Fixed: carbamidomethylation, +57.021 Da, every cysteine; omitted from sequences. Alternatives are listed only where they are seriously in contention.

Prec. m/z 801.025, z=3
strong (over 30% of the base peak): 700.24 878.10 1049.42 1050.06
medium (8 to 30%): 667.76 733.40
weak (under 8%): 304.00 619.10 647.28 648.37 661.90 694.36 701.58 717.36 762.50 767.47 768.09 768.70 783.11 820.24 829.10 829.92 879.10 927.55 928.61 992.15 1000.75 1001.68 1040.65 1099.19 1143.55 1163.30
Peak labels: y15²⁺ at 878.10, y16²⁺ +V at 927.55, y17³⁺ +F at 667.76, y18²⁺ +P at 1049.42, y18³⁺ at 700.24, y19³⁺ +V at 733.40, b6 at 647.28, y14-H2O²⁺ at 820.24, y17-H2O²⁺ at 992.15, precursor-H3PO4³⁺ at 768.70, b6 M+1 at 648.37
What it could be:
1) GFVPFVPGS[Phospho]PTERSSHDLS[Phospho]KP, 30%
2) GFVPFVPGS[Phospho]PTERS[Phospho]SHDLSKP, 25%
3) GFVPFVPGS[Phospho]PTERSS[Phospho]HDLSKP, 20%
4) GFVPFVPGS[Phospho]PT[Phospho]ERSSHDLSKP, 10%
Measured neutral mass: 2400.053 Da

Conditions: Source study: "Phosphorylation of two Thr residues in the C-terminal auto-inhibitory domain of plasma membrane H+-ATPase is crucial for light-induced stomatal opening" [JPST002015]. This one is from Arabidopsis thaliana. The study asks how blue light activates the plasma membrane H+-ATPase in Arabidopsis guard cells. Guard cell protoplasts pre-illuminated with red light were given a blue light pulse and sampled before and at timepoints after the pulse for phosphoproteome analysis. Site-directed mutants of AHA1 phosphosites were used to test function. Conditions of this sample: material: guard cell protoplasts; extract: phosphopeptides (HAMMOC enrichment). The enzyme used for digestion was trypsin. Instrument used: LTQ Orbitrap. The fragment scans are low resolution (about ±0.5 m/z).